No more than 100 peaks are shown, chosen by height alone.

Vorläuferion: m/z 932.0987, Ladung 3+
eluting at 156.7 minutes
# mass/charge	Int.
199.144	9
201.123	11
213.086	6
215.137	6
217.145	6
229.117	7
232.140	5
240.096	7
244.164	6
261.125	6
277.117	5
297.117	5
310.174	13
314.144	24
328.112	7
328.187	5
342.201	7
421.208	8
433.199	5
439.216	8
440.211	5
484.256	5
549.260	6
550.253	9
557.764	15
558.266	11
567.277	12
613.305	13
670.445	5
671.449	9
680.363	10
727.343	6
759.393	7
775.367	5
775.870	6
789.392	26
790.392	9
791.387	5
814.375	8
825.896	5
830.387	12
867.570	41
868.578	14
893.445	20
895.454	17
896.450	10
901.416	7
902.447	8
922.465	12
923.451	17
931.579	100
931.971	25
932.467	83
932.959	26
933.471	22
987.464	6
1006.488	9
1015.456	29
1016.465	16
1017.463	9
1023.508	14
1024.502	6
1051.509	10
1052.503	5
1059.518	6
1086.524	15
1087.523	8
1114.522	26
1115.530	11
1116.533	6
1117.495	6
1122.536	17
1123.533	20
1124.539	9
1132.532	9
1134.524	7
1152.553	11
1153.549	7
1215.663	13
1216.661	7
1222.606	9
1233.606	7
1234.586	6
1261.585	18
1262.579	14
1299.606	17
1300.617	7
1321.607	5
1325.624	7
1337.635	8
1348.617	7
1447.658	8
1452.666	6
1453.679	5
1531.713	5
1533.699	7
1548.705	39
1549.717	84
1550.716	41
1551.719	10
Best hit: RQQAEGGSSNVFSM[Oxidation]FEQSQIQEYK (99%)
Modifications: oxidation on M14; Calculated monoisotopic mass: 2793.2664 Da; Share of listed intensity explained: 30%; Cleavages seen: 17 of 23; Protein match: Myosin regulatory light chain 2, skeletal muscle isoform B (mylpfb, Q66I73); Organism: Danio rerio; Precursor neutral mass: 2793.274 Da; Order taken from the database: R1-A4, S18-Q19, Y23-K24
Peak assignments: 310.174 -> y2; 421.208 -> y3-18; 439.216 -> y3; 484.256 -> b4; 549.260 -> y4-18; 550.253 -> y4-17; 557.764 -> b11^2; 558.266 -> b11^2 13C; 567.277 -> y4; 613.305 -> b5; 680.363 -> y5; 727.343 -> b7; 814.375 -> b8; 895.454 -> y7; 896.450 -> y7 13C; 901.416 -> b9; 1006.488 -> y8-17; 1015.456 -> b10; 1016.465 -> b10 13C; 1017.463 -> b10 13C2; 1023.508 -> y8; 1086.524 -> a11; 1087.523 -> a11 13C; 1114.522 -> b11; 1115.530 -> b11 13C; 1116.533 -> b11 13C2; 1134.524 -> y9-18; 1152.553 -> y9; 1153.549 -> y9 13C; 1261.585 -> b12; 1262.579 -> b12 13C; 1299.606 -> y10; 1300.617 -> y10 13C; 1348.617 -> b13; 1533.699 -> y12

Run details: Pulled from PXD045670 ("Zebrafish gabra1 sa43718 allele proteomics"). Species of origin: Danio rerio. Recorded for this sample: material: whole brain homogenate. The peptides result from digestion with trypsin. Acquisition instrument: Q Exactive.